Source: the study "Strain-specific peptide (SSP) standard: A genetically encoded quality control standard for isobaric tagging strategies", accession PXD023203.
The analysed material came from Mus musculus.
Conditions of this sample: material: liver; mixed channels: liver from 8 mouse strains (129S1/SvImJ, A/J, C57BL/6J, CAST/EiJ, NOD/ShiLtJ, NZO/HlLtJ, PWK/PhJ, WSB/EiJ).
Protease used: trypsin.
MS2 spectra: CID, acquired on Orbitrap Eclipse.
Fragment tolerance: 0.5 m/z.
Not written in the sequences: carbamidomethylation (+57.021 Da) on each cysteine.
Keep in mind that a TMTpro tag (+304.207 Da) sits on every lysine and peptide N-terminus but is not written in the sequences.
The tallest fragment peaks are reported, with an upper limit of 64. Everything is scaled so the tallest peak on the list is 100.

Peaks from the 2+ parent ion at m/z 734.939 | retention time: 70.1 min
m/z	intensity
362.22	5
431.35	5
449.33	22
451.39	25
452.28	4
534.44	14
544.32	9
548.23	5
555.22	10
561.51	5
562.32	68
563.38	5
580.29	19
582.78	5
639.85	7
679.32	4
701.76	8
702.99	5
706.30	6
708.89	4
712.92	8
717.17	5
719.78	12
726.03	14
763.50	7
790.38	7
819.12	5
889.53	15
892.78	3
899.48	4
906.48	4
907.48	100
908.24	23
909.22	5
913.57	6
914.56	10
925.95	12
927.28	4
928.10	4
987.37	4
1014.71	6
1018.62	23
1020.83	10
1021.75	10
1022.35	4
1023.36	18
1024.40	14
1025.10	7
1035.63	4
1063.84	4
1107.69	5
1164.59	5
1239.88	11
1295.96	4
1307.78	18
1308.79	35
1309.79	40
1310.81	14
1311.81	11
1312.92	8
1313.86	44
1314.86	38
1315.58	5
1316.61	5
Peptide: GSIPMVEK (confidence 99%)
Calculated mass: 1467.8616 Da; Intensity explained: 42%; Bonds covered: 6 of 7; Protein: Cytochrome P450 2C39 (Cyp2c39, P56656); Precursor neutral mass: 1467.863 Da; Residues the ladder does not order: P4-M5
Peak labels: 451.39 y1, 580.29 y2, 679.32 y3, 907.48 y5, 1020.83 y6, 1107.69 y7, 362.22 b1, 449.33 b2, 562.32 b3, 790.38 b5, 889.53 b6, 1018.62 b7, 431.35 b2-H2O, 544.32 b3-H2O, 534.44 a3, 726.03 p-H2O 2+, 452.28 y1 isotope